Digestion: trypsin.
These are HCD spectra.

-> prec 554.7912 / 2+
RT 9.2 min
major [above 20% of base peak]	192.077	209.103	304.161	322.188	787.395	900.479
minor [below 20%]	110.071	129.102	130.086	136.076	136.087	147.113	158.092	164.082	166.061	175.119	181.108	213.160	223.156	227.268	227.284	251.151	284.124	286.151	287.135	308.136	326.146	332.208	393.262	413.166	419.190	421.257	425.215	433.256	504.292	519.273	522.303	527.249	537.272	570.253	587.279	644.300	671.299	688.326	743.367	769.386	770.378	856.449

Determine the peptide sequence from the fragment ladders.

The 2+ precursor ion, m/z 554.7912, has neutral mass 1107.568 Da.

y series, read from the C-terminus, starting from water plus a proton (19.018):
y1 175.119: +156.101 = R
y2 304.161: +129.042 = E
y3 419.190: +115.029 = D
y5 587.279: +168.089 = a gap that fits A + P (order open)
y6 688.326: +101.047 = T
y7 787.395: +99.069 = V
y8 900.479: +113.084 = L/I
Mass difference, last y ion to MH+: 208.10 = a gap that fits A + H (order open)

b ions in order from the N-terminus, measured from a proton (1.007):
b2 209.103: +208.096 = a gap that fits A + H (order open)
b3 322.188: +113.085 = L/I
b4 421.257: +99.069 = V
b5 522.303: +101.046 = T

Combined: [208.096]LVT[168.089]DER. These steps give only the mass of each gap. I and L are not distinguished.

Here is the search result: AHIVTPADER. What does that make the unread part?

The gap of 208.096 is AH, calculated 208.096.
The gap of 168.089 is PA, calculated 168.090.
Its calculated mass is 1107.567 Da, and the precursor gives 1107.568.

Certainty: secure
Assigned peaks:
- y1, 175.119
- y2, 304.161
- y3, 419.190
- y5, 587.279
- y6, 688.326
- y7, 787.395
- y8, 900.479
- y9++, 519.273
- b2, 209.103
- b3, 322.188
- b4, 421.257
- b5, 522.303
- y1-NH3, 158.092
- y2-H2O, 286.151
- y2-NH3, 287.135
- y5-NH3, 570.253
- y6-NH3, 671.299
- y7-H2O, 769.386
- b5-H2O, 504.292
- a2, 181.108
- a4, 393.262
- internal IV, 213.160
- internal HI-CO, 223.156
- internal HI, 251.151
- internal PAD, 284.124
- internal PADE, 413.166
- H immonium, 110.071